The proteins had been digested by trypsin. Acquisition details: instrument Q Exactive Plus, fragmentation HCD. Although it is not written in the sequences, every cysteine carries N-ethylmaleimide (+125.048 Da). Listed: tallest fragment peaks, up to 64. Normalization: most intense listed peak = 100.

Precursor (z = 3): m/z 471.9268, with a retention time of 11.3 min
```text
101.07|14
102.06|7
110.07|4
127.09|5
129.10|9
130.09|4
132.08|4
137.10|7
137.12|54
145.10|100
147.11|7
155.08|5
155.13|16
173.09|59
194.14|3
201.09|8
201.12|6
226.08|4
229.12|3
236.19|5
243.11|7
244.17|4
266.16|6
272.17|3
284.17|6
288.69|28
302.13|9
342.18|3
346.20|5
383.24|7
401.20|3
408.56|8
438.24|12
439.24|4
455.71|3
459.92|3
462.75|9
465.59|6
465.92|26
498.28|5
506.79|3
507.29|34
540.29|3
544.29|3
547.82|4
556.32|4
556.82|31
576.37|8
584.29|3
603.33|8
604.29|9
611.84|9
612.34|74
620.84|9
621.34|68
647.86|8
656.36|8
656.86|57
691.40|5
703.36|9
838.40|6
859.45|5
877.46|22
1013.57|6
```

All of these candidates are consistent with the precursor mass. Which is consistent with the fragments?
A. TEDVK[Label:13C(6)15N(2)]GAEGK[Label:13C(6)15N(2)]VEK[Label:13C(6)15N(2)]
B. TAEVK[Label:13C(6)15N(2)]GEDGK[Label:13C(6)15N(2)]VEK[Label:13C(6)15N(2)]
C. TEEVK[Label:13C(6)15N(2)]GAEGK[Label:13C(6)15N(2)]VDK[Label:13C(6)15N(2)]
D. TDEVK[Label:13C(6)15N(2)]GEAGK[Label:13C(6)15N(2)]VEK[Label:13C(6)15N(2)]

Result: B, TAEVK[Label:13C(6)15N(2)]GEDGK[Label:13C(6)15N(2)]VEK[Label:13C(6)15N(2)].

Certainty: secure, 99%
Assignments:
145.10 → a2
612.34 → y11-H2O(2+)
621.34 → y11(2+)
173.09 → b2
656.86 → y12(2+)
137.12 → y1-H2O
507.29 → y9(2+)
556.82 → y10(2+)
288.69 → y5(2+)
465.92 → prec-H2O(3+)
877.46 → y8
155.13 → y1
438.24 → y12(3+)
302.13 → b3
647.86 → y12-H2O(2+)
201.09 → internal AE
576.37 → y5
383.24 → y3
102.06 → imm(E)
284.17 → y2
838.40 → b8
1013.57 → y9
201.12 → internal EV-CO
266.16 → y2-H2O
498.28 → y9-H2O(2+)
346.20 → y6(2+)
691.40 → y6
236.19 → internal VK[Label:13C(6)15N(2)]
859.45 → y8-H2O
155.08 → b2-H2O
547.82 → y10-H2O(2+)
439.24 → y8(2+)
229.12 → internal EV
401.20 → b4
194.14 → internal K[Label:13C(6)15N(2)]G